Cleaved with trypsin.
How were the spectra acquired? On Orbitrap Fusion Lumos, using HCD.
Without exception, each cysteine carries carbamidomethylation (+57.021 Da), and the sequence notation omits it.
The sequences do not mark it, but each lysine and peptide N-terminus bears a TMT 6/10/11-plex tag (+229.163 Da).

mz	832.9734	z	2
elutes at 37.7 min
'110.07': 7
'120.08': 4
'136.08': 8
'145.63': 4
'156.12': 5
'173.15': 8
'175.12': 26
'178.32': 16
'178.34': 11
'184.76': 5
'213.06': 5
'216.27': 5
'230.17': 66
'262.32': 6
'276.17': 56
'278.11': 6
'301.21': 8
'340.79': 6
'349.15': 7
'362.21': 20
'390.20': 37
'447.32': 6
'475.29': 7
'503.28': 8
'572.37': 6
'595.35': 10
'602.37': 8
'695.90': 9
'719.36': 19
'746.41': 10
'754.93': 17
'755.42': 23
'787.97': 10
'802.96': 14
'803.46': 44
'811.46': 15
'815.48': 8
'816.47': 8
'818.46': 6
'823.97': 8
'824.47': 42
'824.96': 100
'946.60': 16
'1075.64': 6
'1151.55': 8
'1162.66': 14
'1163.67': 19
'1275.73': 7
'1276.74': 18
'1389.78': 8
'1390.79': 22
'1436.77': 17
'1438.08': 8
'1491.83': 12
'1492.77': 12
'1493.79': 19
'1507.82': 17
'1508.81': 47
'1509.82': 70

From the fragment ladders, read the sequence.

Charge 2+ and m/z 832.9734 put the neutral mass of the precursor at 1663.932 Da.

y series (read from the C-terminus; start 19.018, water plus a proton):
y1 175.12: +156.10 = R
y2 276.17: +101.05 = T
y ion 946.60: +670.43 = a gap (residues unknown)
y ion 1075.64: +129.04 = E
y ion 1162.66: +87.02 = S
y ion 1275.73: +113.07 = L/I
Whole peptide (MH+) minus the last y ion: 389.21 = C(+57.02) with the terminal +229.16

Series: b; read from: N-terminus; start: a proton (1.007):
b1 390.20: +389.19 = C(+57.02) with the terminal +229.16
b2 503.28: +113.08 = L/I
b4 719.36: +216.08 = a mass that would fit D + T, or E + S
b ion 1389.78: +670.42 = a gap (residues unknown)
Step from the final b ion to the whole peptide (MH+ - H2O): 257.15 = a mass that would fit R + T

Sequence with mass gaps: CLSE<670.42>TR. L = Leu or Ile.

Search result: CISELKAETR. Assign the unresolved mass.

LK[TMT6plex]AE accounts for the 670.42 gap (calc. 670.422).
Its calculated mass is 1663.933 Da, and the precursor gives 1663.932.

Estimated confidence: 0.99
What each peak is: 175.12 y1, 276.17 y2, 946.60 y6, 1075.64 y7, 1162.66 y8, 1275.73 y9, 390.20 b1, 503.28 b2, 719.36 b4, 595.35 b6^2, 1389.78 b8, 816.47 y5-17, 362.21 a1, 475.29 a2, 823.97 p-18^2, 824.47 p-17^2, 230.17 whole tag, 1163.67 y8 M+1